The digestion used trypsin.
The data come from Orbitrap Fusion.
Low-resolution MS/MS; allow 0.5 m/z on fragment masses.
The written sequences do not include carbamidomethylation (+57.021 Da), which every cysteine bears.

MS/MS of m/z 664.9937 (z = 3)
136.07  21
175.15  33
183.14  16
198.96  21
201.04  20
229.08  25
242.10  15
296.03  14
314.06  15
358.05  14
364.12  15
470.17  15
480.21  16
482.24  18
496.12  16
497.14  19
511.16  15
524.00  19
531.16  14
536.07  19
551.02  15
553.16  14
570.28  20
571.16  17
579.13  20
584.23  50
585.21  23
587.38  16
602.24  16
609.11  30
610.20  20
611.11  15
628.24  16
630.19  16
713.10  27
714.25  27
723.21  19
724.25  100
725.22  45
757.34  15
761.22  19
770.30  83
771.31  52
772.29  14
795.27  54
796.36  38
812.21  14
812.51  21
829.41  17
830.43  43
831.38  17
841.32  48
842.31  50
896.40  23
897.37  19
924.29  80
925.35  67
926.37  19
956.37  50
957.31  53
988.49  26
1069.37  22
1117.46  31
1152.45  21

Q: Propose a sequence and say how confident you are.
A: (pyro)-QREVIDAELDAGEYFVR (99%)

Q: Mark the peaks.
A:
  175.15 y1+
  584.23 y4+
  770.30 y6+
  841.32 y7+
  956.37 y8+
  1069.37 y9+
  198.96 b3++
  496.12 b4+
  609.11 b5+
  724.25 b6+
  795.27 b7+
  924.29 b8+
  1152.45 b10+
  136.07 immonium Y
  585.21 y4+ iso1
  725.22 b6+ iso1
  771.31 y6+ iso1

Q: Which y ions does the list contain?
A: y1, y4, y6, y7, y8 and y9.